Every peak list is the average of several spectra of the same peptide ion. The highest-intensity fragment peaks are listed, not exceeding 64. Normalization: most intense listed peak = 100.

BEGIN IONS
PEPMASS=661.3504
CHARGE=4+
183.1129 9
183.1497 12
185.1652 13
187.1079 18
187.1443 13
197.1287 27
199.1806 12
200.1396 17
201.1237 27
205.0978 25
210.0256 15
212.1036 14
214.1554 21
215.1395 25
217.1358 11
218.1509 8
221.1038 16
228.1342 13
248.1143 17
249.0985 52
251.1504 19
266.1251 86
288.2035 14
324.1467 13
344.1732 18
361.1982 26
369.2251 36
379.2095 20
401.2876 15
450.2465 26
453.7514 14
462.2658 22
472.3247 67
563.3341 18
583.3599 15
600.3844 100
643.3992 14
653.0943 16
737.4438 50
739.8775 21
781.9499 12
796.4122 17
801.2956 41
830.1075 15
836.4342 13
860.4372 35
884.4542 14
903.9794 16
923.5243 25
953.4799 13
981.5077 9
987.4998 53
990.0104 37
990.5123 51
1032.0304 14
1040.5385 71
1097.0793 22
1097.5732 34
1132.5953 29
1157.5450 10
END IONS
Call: HQLALTGDEDRLQLEWHQALLR
Confidence: 0.99
Formula: C116H184N36O35
Monoisotopic mass: 2641.3725 Da
Intensity explained: 66%
Annotation: 288.2035 is y2 +LR, 401.2876 is y3 +L, 472.3247 is y4 +A, 600.3844 is y5 +Q, 737.4438 is y6 +H, 369.2251 is y6 2+, 923.5243 is y7 +W, 462.2658 is y7 2+, 781.9499 is y12 2+, 903.9794 is y14 2+ +ED, 990.0104 is y16 2+ +GD, 1040.5385 is y17 2+ +T, 1097.0793 is y18 2+ +L, 1132.5953 is y19 2+ +A, 266.1251 is b2 +HQ, 379.2095 is b3 +L, 450.2465 is b4 +A, 563.3341 is b5 +L, 836.4342 is b8 +TGD, 860.4372 is b15 2+, 953.4799 is b16 2+ +W, 583.3599 is y5-NH3, 453.7514 is y7-NH3 2+, 1032.0304 is y17-NH3 2+, 248.1143 is b2-H2O, 249.0985 is b2-NH3, 187.1443 is LT-CO internal, 197.1287 is LT-H2O internal, 215.1395 is LT internal, 324.1467 is WH internal, 990.5123 is y16 2+ isotope, 1097.5732 is y18 2+ isotope

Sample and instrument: Species of origin: Escherichia coli. Fragmented by HCD.